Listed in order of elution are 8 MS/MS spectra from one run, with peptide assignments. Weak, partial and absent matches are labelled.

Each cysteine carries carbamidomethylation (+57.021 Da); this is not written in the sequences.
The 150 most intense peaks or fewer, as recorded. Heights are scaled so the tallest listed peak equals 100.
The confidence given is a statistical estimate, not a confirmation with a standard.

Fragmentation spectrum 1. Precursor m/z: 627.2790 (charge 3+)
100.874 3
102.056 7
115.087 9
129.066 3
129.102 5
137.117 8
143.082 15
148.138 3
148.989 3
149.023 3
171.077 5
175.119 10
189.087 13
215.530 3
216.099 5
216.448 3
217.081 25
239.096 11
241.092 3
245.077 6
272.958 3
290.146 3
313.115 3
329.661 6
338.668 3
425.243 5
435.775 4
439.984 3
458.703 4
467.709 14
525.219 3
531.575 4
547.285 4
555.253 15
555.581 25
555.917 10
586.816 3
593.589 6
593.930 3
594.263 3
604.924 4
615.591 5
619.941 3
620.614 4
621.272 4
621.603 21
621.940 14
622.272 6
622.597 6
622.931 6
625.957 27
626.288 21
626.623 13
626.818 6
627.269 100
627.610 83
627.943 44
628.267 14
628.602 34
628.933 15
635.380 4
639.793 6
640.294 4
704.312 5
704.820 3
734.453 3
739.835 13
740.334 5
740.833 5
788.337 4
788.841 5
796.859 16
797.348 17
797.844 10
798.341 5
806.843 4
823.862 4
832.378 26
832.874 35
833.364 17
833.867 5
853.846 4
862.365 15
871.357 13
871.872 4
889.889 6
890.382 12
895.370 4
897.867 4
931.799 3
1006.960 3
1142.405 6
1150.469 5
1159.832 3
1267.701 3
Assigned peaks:
* 175.119 = y_1 +R
* 290.146 = y_2 +D
* 547.285 = y_4 +KE
* 338.668 = y_5²⁺ +E
* 467.709 = y_7²⁺ +EE
* 525.219 = y_8²⁺ +D
* 1150.469 = y_9 +T
* 639.793 = y_10²⁺ +K
* 704.312 = y_11²⁺ +E
* 739.835 = y_12²⁺ +A
* 796.859 = y_13²⁺ +N
* 531.575 = y_13³⁺
* 832.378 = y_14²⁺ +A
* 555.253 = y_14³⁺
* 889.889 = y_15²⁺ +N[Deamidated]
* 217.081 = b_2 +TN[Deamidated]
* 329.661 = y_5-H2O²⁺
* 788.337 = y_6-NH3
* 458.703 = y_7-H2O²⁺
* 823.862 = y_14-NH3²⁺
* 189.087 = a_2
* 621.272 = precursor-H2O³⁺
* 621.603 = precursor-NH3³⁺
* 102.056 = immonium E
* 621.940 = precursor-NH3³⁺ M+1
* 622.272 = precursor-NH3³⁺ M+2
* 640.294 = y_10²⁺ M+1
* 704.820 = y_11²⁺ M+1
* 740.334 = y_12²⁺ M+1
* 740.833 = y_12²⁺ M+2
* 832.874 = y_14²⁺ M+1
Leading candidate: TN[Deamidated]ANAEKTDEEEKEDR
Reliability: moderate
Close rivals: TNAN[Deamidated]AEKTDEEEKEDR (very low)
Positional isomers that this scan does not fully resolve.
Protein: ATP-dependent RNA helicase DDX19B (DDX19B, Q9UMR2)

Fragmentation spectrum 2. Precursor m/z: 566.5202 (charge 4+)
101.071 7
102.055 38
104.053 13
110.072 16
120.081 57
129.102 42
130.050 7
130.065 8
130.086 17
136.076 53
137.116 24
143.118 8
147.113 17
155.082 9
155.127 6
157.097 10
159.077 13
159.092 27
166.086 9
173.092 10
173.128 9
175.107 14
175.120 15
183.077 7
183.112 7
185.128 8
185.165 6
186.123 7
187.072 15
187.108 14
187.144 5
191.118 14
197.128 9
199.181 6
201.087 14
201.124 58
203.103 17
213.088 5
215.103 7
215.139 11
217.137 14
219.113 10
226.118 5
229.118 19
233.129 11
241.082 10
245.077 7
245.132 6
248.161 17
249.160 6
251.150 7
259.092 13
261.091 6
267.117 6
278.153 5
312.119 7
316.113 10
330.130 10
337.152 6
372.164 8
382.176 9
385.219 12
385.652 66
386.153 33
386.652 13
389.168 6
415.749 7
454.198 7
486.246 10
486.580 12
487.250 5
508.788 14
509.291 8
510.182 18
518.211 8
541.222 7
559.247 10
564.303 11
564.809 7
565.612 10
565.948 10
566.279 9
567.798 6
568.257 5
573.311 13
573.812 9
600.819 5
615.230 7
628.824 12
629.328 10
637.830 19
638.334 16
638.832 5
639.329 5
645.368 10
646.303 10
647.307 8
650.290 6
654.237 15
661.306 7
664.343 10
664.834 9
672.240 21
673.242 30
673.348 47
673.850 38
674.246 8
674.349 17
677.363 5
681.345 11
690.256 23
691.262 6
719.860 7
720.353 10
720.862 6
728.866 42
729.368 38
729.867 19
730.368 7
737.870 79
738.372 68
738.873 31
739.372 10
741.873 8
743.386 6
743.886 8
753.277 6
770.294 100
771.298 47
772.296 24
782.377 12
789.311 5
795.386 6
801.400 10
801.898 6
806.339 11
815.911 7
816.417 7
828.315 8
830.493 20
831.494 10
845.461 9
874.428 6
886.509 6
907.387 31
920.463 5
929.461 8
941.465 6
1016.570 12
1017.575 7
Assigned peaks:
* 147.113 = y_1 +K
* 248.161 = y_2 +T
* 385.219 = y_3 +H
* 645.368 = y_5 +FL
* 830.493 = y_7 +GK
* 415.749 = y_7²⁺
* 1016.570 = y_8 +W
* 508.788 = y_8²⁺
* 573.311 = y_9²⁺ +E
* 637.830 = y_10²⁺ +E
* 673.348 = y_11²⁺ +A
* 737.870 = y_12²⁺ +E
* 815.911 = y_14²⁺ +GV
* 203.103 = b_2 +TT
* 389.168 = b_4 +GE
* 518.211 = b_5 +E
* 690.256 = b_7 +N[Deamidated]G
* 129.102 = y_1-H2O
* 130.086 = y_1-NH3
* 564.303 = y_9-H2O²⁺
* 628.824 = y_10-H2O²⁺
* 664.343 = y_11-H2O²⁺
* 664.834 = y_11-NH3²⁺
* 728.866 = y_12-H2O²⁺
* 615.230 = b_6-H2O
* 175.107 = a_2
* 312.119 = int(EAE-H2O)
* 316.113 = int(GEE)
* 330.130 = int(EAE)
* 102.055 = immonium E
* 110.072 = immonium H
* 120.081 = immonium F
* 159.092 = immonium W
* 509.291 = y_8²⁺ M+1
* 564.809 = y_9-H2O²⁺ M+1
* 573.812 = y_9²⁺ M+1
* 629.328 = y_10-H2O²⁺ M+1
* 638.334 = y_10²⁺ M+1
* 638.832 = y_10²⁺ M+2
* 639.329 = y_10²⁺ M+3
* 673.850 = y_11²⁺ M+1
* 674.349 = y_11²⁺ M+2
* 691.262 = b_7 M+1
* 729.368 = y_12-H2O²⁺ M+1
* 729.867 = y_12-H2O²⁺ M+2
* 730.368 = y_12-H2O²⁺ M+3
* 738.372 = y_12²⁺ M+1
* 738.873 = y_12²⁺ M+2
* 739.372 = y_12²⁺ M+3
* 816.417 = y_14²⁺ M+1
* 831.494 = y_7 M+1
* 1017.575 = y_8 M+1
Leading candidate: TTGEEN[Deamidated]GVEAEEWGKFLHTK
Reliability: very high
Elemental formula: C99H147N25O36
Protein: Dynamin-1-like protein (DNM1L, O00429)
Residues whose order the peaks leave open: G3-E4, G14-K15, F16-L17

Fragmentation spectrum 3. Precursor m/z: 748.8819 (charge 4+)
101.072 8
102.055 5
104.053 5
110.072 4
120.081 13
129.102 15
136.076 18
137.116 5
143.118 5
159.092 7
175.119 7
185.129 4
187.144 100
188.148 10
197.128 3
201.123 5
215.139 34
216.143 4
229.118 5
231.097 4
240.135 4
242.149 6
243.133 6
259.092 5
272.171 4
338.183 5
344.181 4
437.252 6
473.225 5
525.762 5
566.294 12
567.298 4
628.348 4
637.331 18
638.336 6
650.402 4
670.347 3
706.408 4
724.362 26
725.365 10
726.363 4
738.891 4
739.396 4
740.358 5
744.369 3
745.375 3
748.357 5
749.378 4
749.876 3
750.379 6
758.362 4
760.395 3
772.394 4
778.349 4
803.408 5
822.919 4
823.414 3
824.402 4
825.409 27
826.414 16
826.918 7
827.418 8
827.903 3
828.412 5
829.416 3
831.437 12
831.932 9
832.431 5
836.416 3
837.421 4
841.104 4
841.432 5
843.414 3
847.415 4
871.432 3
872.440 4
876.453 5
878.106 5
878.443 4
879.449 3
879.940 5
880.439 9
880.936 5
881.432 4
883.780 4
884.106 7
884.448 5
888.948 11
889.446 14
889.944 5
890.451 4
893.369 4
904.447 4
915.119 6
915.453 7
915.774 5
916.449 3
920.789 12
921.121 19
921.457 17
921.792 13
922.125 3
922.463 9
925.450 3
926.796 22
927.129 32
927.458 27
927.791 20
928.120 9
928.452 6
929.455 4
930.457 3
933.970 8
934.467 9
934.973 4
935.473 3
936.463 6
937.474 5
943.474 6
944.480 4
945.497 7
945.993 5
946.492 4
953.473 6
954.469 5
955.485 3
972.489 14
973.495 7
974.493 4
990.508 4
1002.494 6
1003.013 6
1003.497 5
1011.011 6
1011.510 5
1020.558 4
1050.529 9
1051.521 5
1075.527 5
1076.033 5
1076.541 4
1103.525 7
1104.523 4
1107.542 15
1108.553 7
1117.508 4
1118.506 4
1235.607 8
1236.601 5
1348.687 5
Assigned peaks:
* 175.119 = y_1 +R
* 338.183 = y_2 +Y
* 437.252 = y_3 +V
* 566.294 = y_4 +E
* 637.331 = y_5 +A
* 724.362 = y_6 +S
* 825.409 = y_7 +T
* 953.473 = y_8 +Q
* 1050.529 = y_9 +P
* 525.762 = y_9²⁺
* 1107.542 = y_10 +G
* 1235.607 = y_11 +Q
* 1348.687 = y_12 +L
* 738.891 = y_13²⁺ +K
* 831.437 = y_15²⁺ +GQ
* 888.948 = y_16²⁺ +N[Deamidated]
* 945.497 = y_17²⁺ +L
* 1011.011 = y_18²⁺ +M
* 1075.527 = y_19²⁺ +E
* 883.780 = y_23³⁺
* 926.796 = y_24³⁺ +E
* 215.139 = b_2 +TI
* 344.181 = b_3 +E
* 473.225 = b_4 +E
* 972.489 = b_8
* 1103.525 = b_9 +M
* 822.919 = b_14²⁺
* 943.474 = b_16²⁺ +LQ
* 879.940 = y_16-H2O²⁺
* 880.439 = y_16-NH3²⁺
* 1002.494 = y_18-NH3²⁺
* 197.128 = b_2-H2O
* 187.144 = a_2
* 744.369 = precursor-H2O⁴⁺
* 201.123 = int(LN[Deamidated]-CO)
* 229.118 = int(LN[Deamidated])
* 231.097 = int(EE-CO)
* 242.149 = int(LQ)
* 243.133 = int(IE)
* 259.092 = int(EE)
* 101.072 = immonium Q
* 102.055 = immonium E
* 104.053 = immonium M
* 136.076 = immonium Y
* 188.148 = a_2 M+1
* 216.143 = b_2 M+1
* 567.298 = y_4 M+1
* 638.336 = y_5 M+1
* 725.365 = y_6 M+1
* 726.363 = y_6 M+2
* 739.396 = y_13²⁺ M+1
* 823.414 = b_14²⁺ M+1
* 826.414 = y_7 M+1
* 827.418 = y_7 M+2
* 831.932 = y_15²⁺ M+1
* 832.431 = y_15²⁺ M+2
* 880.936 = y_16-NH3²⁺ M+1
* 881.432 = y_16-NH3²⁺ M+2
* 889.446 = y_16²⁺ M+1
* 889.944 = y_16²⁺ M+2
* 890.451 = y_16²⁺ M+3
* 927.129 = y_24³⁺ M+1
* 927.458 = y_24³⁺ M+2
* 927.791 = y_24³⁺ M+3
* 945.993 = y_17²⁺ M+1
* 946.492 = y_17²⁺ M+2
* 954.469 = y_8 M+1
* 973.495 = b_8 M+1
* 974.493 = b_8 M+2
* 1011.510 = y_18²⁺ M+1
* 1076.033 = y_19²⁺ M+1
* 1076.541 = y_19²⁺ M+2
* 1104.523 = b_9 M+1
* 1108.553 = y_10 M+1
* 1236.601 = y_11 M+1
Leading candidate: TIEELEKEMLN[Deamidated]GQKLQGPQTSAEVYR
Reliability: very high
Elemental formula: C128H210N34O46S
Protein: Glycerol-3-phosphate dehydrogenase 1-like protein (GPD1L, Q8N335)
Residues whose order the peaks leave open: T1-I2, L5-K7, G12-Q13

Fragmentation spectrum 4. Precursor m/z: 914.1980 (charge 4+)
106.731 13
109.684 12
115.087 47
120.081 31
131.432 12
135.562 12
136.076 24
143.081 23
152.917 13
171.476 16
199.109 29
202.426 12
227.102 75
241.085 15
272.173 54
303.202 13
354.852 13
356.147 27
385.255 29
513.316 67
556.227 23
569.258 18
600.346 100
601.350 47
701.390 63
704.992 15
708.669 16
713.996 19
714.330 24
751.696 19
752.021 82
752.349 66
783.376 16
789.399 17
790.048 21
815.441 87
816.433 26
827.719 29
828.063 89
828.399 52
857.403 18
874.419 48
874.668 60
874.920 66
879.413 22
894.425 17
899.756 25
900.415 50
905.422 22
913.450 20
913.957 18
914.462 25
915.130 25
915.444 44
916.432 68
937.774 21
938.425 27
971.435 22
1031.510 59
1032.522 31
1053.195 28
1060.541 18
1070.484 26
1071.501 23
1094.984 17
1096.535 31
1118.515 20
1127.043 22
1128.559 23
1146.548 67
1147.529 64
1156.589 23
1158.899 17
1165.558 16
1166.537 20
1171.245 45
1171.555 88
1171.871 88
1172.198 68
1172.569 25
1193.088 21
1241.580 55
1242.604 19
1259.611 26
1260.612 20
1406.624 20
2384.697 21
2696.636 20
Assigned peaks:
* 272.173 = y_2 +PR
* 385.255 = y_3 +L
* 513.316 = y_5 +GA
* 600.346 = y_6 +S
* 701.390 = y_7 +T
* 815.441 = y_8 +N
* 1031.510 = y_10 +SE
* 1146.548 = y_11 +D
* 1259.611 = y_12 +L
* 1156.589 = y_21²⁺
* 1171.245 = y_32³⁺
* 143.081 = b_2 +AA
* 569.258 = b_6
* 1242.604 = y_12-NH3
* 894.425 = b_9-H2O
* 115.087 = a_2
* 356.147 = int(PEE)
* 556.227 = int(PEEAE)
* 136.076 = immonium Y
* 601.350 = y_6 M+1
* 1032.522 = y_10 M+1
* 1260.612 = y_12 M+1
Leading candidate: AAPEEAETLAETEPERHLGSYLLDSENTSGALPR
Reliability: high
Elemental formula: C155H245N43O59
Protein: Homeobox protein Nkx-3.1 (NKX3-1, Q99801)
Residues whose order the peaks leave open: P3-A6, E7-E13, P14-L22, S25-E26, G30-A31, P33-R34

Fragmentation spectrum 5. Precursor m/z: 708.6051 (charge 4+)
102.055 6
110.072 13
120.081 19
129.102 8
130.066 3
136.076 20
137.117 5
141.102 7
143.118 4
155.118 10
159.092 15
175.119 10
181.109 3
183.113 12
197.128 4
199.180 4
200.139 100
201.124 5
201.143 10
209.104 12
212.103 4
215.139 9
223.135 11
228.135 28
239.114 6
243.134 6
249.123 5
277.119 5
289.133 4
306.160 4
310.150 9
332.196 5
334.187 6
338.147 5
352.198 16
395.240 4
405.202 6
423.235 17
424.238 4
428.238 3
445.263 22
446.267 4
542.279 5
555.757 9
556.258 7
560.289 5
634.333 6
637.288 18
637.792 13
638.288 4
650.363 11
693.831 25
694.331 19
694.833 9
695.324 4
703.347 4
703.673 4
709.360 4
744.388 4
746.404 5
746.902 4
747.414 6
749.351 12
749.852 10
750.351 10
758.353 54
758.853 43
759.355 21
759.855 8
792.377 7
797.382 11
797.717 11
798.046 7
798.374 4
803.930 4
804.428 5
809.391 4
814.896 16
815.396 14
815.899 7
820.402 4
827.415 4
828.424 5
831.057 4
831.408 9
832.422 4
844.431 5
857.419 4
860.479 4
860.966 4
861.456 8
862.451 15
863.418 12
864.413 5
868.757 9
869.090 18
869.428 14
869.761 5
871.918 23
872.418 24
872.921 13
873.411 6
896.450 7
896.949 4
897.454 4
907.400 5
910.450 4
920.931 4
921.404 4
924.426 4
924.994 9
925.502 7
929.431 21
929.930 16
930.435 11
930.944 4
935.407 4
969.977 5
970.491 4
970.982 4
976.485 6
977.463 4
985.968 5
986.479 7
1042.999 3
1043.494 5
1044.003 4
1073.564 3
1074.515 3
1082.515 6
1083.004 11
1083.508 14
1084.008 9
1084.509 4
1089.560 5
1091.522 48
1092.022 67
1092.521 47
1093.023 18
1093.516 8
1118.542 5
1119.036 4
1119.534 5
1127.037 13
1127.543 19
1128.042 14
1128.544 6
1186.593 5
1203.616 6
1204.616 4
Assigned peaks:
* 175.119 = y_1 +R
* 445.263 = y_3 +NR
* 223.135 = y_3²⁺
* 809.391 = y_6 +SYN
* 405.202 = y_6²⁺
* 924.426 = y_7 +N[Deamidated]
* 555.757 = y_8²⁺ +W
* 637.288 = y_9²⁺ +Y
* 693.831 = y_10²⁺ +L
* 758.353 = y_11²⁺ +E
* 814.896 = y_12²⁺ +I
* 871.918 = y_13²⁺ +N
* 929.431 = y_14²⁺ +D
* 985.968 = y_15²⁺ +L
* 1042.999 = y_16²⁺ +N
* 1091.522 = y_17²⁺ +P
* 1127.037 = y_18²⁺ +A
* 797.382 = y_19³⁺ +H
* 831.057 = y_20³⁺ +T
* 868.757 = y_21³⁺ +I
* 228.135 = b_2 +NI
* 650.363 = b_6
* 747.414 = b_7 +P
* 861.456 = b_8 +N
* 1089.560 = b_10 +LD
* 1203.616 = b_11 +N
* 428.238 = y_3-NH3
* 542.279 = y_4-NH3
* 792.377 = y_6-NH3
* 907.400 = y_7-NH3
* 749.351 = y_11-H2O²⁺
* 977.463 = y_15-NH3²⁺
* 1082.515 = y_17-H2O²⁺
* 1083.004 = y_17-NH3²⁺
* 844.431 = b_8-NH3
* 1186.593 = b_11-NH3
* 200.139 = a_2
* 181.109 = int(HA-CO)
* 197.128 = int(IT-H2O)
* 209.104 = int(HA)
* 212.103 = int(PN)
* 215.139 = int(IT)
* 239.114 = int(TH)
* 243.134 = int(IE)
* 310.150 = int(THA)
* 334.187 = int(ITH-H2O)
* 352.198 = int(ITH)
* 423.235 = int(ITHA)
* 102.055 = immonium E
* 110.072 = immonium H
* 136.076 = immonium Y
* 159.092 = immonium W
* 201.143 = a_2 M+1
* 424.238 = int(ITHA) M+1
* 446.267 = y_3 M+1
* 556.258 = y_8²⁺ M+1
* 637.792 = y_9²⁺ M+1
* 694.331 = y_10²⁺ M+1
* 694.833 = y_10²⁺ M+2
* 749.852 = y_11-H2O²⁺ M+1
* 750.351 = y_11-H2O²⁺ M+2
* 758.853 = y_11²⁺ M+1
* 759.355 = y_11²⁺ M+2
* 759.855 = y_11²⁺ M+3
* 797.717 = y_19³⁺ M+1
* 798.046 = y_19³⁺ M+2
* 798.374 = y_19³⁺ M+3
* 815.396 = y_12²⁺ M+1
* 815.899 = y_12²⁺ M+2
* 869.090 = y_21³⁺ M+1
* 869.428 = y_21³⁺ M+2
* 869.761 = y_21³⁺ M+3
* 872.418 = y_13²⁺ M+1
* 872.921 = y_13²⁺ M+2
* 929.930 = y_14²⁺ M+1
* 930.435 = y_14²⁺ M+2
* 930.944 = y_14²⁺ M+3
* 1043.494 = y_16²⁺ M+1
* 1044.003 = y_16²⁺ M+2
* 1083.508 = y_17-NH3²⁺ M+1
* 1084.008 = y_17-NH3²⁺ M+2
* 1084.509 = y_17-NH3²⁺ M+3
* 1092.022 = y_17²⁺ M+1
* 1092.521 = y_17²⁺ M+2
* 1093.023 = y_17²⁺ M+3
* 1127.543 = y_18²⁺ M+1
* 1128.042 = y_18²⁺ M+2
* 1128.544 = y_18²⁺ M+3
* 1204.616 = b_11 M+1
Leading candidate: NIITHAPNLDNIELYWN[Deamidated]SYNNRR
Reliability: moderate
Close rivals: NIITHAPNLDNIELYWNSYN[Deamidated]NRR (very low)
Positional isomers that this scan does not fully resolve.
Protein: Protein NDRG2 (NDRG2, Q9UN36)

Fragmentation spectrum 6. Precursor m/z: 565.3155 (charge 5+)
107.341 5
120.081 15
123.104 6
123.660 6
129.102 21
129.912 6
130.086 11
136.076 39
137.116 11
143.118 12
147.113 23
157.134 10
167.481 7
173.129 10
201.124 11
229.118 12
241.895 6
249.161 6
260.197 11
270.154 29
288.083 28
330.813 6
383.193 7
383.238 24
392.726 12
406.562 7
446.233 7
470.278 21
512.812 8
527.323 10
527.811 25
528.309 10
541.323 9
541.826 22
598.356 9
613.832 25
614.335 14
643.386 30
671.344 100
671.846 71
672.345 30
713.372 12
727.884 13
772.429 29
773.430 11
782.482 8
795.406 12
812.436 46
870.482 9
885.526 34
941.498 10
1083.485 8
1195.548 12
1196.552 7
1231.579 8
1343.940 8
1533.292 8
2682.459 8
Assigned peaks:
* 147.113 = y_1 +K
* 260.197 = y_2 +L
* 870.482 = y_7
* 527.811 = y_9²⁺ +LA
* 613.832 = y_11²⁺ +GD
* 671.344 = y_12²⁺ +D
* 727.884 = y_13²⁺ +L
* 470.278 = b_4
* 782.482 = b_7 +KLA
* 541.323 = b_10²⁺ +VEA
* 129.102 = y_1-H2O
* 130.086 = y_1-NH3
* 383.238 = b_7-NH3²⁺
* 288.083 = int(DGD)
* 136.076 = immonium Y
* 528.309 = y_9²⁺ M+1
* 614.335 = y_11²⁺ M+1
* 671.846 = y_12²⁺ M+1
* 672.345 = y_12²⁺ M+2
Leading candidate: RAIEKLAVEALSSLDGDLAGRYYALK
Reliability: high
Elemental formula: C126H208N34O39
Protein: Creatine kinase B-type (CKB, P12277)
Residues whose order the peaks leave open: R1-E4, K5-A7, V8-A10, L11-S13, G16-D17, L18-A19, G20-A24

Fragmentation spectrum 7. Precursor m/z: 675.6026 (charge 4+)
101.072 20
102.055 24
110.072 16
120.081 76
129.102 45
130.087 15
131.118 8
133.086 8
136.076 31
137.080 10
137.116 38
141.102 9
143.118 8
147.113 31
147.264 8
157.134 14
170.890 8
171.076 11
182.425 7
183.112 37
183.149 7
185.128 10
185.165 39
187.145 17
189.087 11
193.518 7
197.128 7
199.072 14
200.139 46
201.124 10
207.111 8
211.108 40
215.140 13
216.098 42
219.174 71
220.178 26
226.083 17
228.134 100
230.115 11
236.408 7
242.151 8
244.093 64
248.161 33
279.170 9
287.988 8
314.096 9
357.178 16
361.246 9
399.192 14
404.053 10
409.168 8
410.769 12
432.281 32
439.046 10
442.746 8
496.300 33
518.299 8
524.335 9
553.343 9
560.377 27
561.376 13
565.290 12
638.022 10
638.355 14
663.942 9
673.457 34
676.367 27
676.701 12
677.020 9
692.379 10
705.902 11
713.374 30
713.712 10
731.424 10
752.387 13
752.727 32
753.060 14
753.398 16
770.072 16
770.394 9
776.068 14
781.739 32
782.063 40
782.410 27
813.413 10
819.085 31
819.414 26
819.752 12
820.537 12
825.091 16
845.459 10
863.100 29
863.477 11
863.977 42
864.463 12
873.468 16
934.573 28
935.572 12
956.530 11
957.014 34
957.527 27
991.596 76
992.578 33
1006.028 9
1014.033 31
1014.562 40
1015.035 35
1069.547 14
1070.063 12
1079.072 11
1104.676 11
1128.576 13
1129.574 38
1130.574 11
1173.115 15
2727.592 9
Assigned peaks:
* 147.113 = y_1 +K
* 248.161 = y_2 +T
* 361.246 = y_3 +I
* 432.281 = y_4 +A
* 560.377 = y_5 +K
* 673.457 = y_6 +I
* 820.537 = y_7 +F
* 410.769 = y_7²⁺
* 934.573 = y_8 +N
* 991.596 = y_9 +G
* 496.300 = y_9²⁺
* 1104.676 = y_10 +I
* 731.424 = y_13²⁺ +LEN[Deamidated]
* 863.977 = y_15²⁺ +HQ
* 957.014 = y_16²⁺ +W
* 638.355 = y_16³⁺
* 1014.033 = y_17²⁺ +N
* 1128.576 = y_19²⁺ +TQ
* 752.727 = y_19³⁺
* 781.739 = y_20³⁺ +S
* 228.134 = b_2 +IN
* 357.178 = b_3 +E
* 129.102 = y_1-H2O
* 130.087 = y_1-NH3
* 1069.547 = y_18-NH3²⁺
* 211.108 = b_2-NH3
* 200.139 = a_2
* 157.134 = int(AI-CO)
* 171.076 = int(ST-H2O)
* 185.128 = int(AI)
* 187.145 = int(IT-CO)
* 189.087 = int(ST)
* 197.128 = int(IT-H2O)
* 215.140 = int(IT)
* 216.098 = int(NE-CO)
* 226.083 = int(NE-H2O)
* 230.115 = int(TQ)
* 242.151 = int(QL)
* 244.093 = int(NE)
* 565.290 = int(WHQL)
* 101.072 = immonium Q
* 102.055 = immonium E
* 110.072 = immonium H
* 120.081 = immonium F
* 561.376 = y_5 M+1
* 753.060 = y_19³⁺ M+1
* 753.398 = y_19³⁺ M+2
* 935.572 = y_8 M+1
Leading candidate: INESTQNWHQLEN[Deamidated]IGNFIKAITK
Reliability: moderate
Close rivals: INESTQNWHQ[Deamidated]LENIGNFIKAITK (very low)
Positional isomers that this scan does not fully resolve.
Protein: Calponin-1 (CNN1, P51911)

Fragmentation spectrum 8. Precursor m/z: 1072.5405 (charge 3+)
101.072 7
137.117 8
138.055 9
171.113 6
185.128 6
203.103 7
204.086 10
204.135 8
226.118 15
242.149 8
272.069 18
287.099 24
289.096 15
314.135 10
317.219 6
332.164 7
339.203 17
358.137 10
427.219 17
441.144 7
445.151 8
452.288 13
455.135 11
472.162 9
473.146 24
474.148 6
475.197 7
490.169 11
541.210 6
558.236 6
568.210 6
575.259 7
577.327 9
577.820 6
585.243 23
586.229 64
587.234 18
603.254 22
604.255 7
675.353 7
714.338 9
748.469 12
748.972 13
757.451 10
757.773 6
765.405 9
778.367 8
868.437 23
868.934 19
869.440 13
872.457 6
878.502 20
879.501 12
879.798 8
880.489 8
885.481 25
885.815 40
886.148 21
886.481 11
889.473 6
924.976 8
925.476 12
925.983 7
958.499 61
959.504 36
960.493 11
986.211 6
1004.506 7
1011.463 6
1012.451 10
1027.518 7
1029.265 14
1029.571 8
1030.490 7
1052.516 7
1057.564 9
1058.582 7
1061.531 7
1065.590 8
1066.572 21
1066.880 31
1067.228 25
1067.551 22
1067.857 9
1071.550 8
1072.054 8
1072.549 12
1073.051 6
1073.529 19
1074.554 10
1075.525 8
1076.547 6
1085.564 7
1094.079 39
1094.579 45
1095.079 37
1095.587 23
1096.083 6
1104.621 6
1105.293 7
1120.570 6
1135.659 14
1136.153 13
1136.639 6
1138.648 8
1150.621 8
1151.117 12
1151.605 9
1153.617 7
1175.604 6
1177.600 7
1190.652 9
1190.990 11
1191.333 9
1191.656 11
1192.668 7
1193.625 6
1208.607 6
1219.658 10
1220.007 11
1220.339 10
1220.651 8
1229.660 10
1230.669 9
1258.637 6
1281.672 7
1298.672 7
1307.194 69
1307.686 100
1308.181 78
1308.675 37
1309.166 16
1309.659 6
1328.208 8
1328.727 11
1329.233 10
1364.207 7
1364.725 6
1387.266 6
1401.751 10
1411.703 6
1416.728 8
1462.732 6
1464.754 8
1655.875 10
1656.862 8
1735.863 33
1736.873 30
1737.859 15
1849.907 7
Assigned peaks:
* 204.135 = y_2 +GK
* 317.219 = y_3 +L
* 958.499 = y_9
* 1057.564 = y_10 +V
* 1281.672 = y_12 +SH
* 1735.863 = y_16
* 868.437 = y_16²⁺
* 924.976 = y_17²⁺ +L
* 1094.079 = y_20²⁺ +PQL
* 1150.621 = y_21²⁺ +L
* 1258.637 = y_23²⁺ +SE
* 1307.194 = y_24²⁺ +P
* 289.096 = b_2 +QC
* 490.169 = b_4 +SN
* 603.254 = b_5 +L
* 1177.600 = y_11-NH3
* 1085.564 = y_20-NH3²⁺
* 1298.672 = y_24-NH3²⁺
* 272.069 = b_2-NH3
* 472.162 = b_4-H2O
* 473.146 = b_4-NH3
* 585.243 = b_5-H2O
* 586.229 = b_5-NH3
* 1011.463 = b_9-H2O
* 1012.451 = b_9-NH3
* 1462.732 = b_13-H2O
* 1120.570 = b_20-H2O²⁺
* 101.072 = a_1
* 575.259 = a_5
* 1066.880 = precursor-NH3³⁺
* 171.113 = int(LG)
* 185.128 = int(AL)
* 226.118 = int(PQ)
* 242.149 = int(QL)
* 314.135 = int(PSE)
* 339.203 = int(LPQ)
* 427.219 = int(LPSE)
* 452.288 = int(LPQL)
* 475.197 = int(CSNL)
* 474.148 = b_4-NH3 M+1
* 587.234 = b_5-NH3 M+1
* 604.255 = b_5 M+1
* 868.934 = y_16²⁺ M+1
* 869.440 = y_16²⁺ M+2
* 925.476 = y_17²⁺ M+1
* 925.983 = y_17²⁺ M+2
* 959.504 = y_9 M+1
* 1094.579 = y_20²⁺ M+1
* 1095.079 = y_20²⁺ M+2
* 1095.587 = y_20²⁺ M+3
* 1151.117 = y_21²⁺ M+1
* 1307.686 = y_24²⁺ M+1
* 1308.181 = y_24²⁺ M+2
* 1308.675 = y_24²⁺ M+3
* 1736.873 = y_16 M+1
Leading candidate: QCSNLPSELPQLLPDLESHVPWASEALGK
Reliability: high
Elemental formula: C142H223N37O46S
Protein: Bifunctional peptidase and (3S)-lysyl hydroxylase JMJD7 (JMJD7, P0C870)
Residues whose order the peaks leave open: Q1-C2, S3-N4, S7-E8, P10-L12, P14-E17, S18-H19, P21-A26, G28-K29

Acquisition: The sample is from Homo sapiens. Recorded for this sample: material: prostate tissue, FFPE radical prostatectomy; extract: whole cell protein extract, FASP digest; method: super-SILAC spike-in, SAX fractionation, Q Exactive. The protease used was trypsin. MS2 fragmentation method: HCD.